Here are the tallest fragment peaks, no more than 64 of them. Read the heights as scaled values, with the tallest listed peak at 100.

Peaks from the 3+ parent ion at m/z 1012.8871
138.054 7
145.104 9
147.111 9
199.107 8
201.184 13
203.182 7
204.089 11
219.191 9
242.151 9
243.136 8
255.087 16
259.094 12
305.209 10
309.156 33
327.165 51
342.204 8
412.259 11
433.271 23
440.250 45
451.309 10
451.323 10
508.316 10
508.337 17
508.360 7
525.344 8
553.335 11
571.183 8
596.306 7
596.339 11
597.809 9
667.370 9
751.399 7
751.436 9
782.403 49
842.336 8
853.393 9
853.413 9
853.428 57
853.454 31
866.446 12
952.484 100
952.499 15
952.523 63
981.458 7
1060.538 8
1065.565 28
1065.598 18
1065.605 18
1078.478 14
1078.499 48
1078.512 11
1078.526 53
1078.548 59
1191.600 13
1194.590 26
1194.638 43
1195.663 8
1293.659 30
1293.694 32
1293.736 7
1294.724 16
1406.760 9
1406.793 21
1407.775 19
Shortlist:
* (+304.21)-QYADAVIEVLPTQLIPDDNEGK(+304.21) [99%]
Elemental formula: C121[13C]14H218N32[15N]2O44 | Calculated mass: 3035.6277 Da | Error: +3.9 ppm | Intensity explained: 43% | Bonds covered: 16 of 21 | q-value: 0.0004 | Organism: Arachis hypogaea
Assigned peaks:
m/z 451.323: y1 +K(+304.21)
m/z 508.337: y2 +G
m/z 751.436: y4 +NE
m/z 866.446: y5 +D
m/z 1078.526: y7 +PD
m/z 1191.600: y8 +I
m/z 596.306: y8++
m/z 433.271: b1 +(+304.21)-Q
m/z 596.339: b2 +Y
m/z 667.370: b3 +A
m/z 782.403: b4 +D
m/z 853.428: b5 +A
m/z 952.499: b6 +V
m/z 1065.598: b7 +I
m/z 1194.638: b8 +E
m/z 1293.694: b9 +V
m/z 1406.793: b10 +L
m/z 1060.538: y7-H2O
m/z 309.156: int PTQ-H2O
m/z 327.165: int PTQ
m/z 342.204: int VIE
m/z 440.250: int LPTQ
m/z 553.335: int PTQLI

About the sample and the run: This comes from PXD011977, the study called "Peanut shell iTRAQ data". The sample under study is from Arachis hypogaea. Experimental condition: run type: fraction series; material: shell; extract: high-pH reversed-phase peptide fraction; itraq channels: mixed treatment conditions. Proteolytic enzyme: trypsin. Recorded on TripleTOF 5600.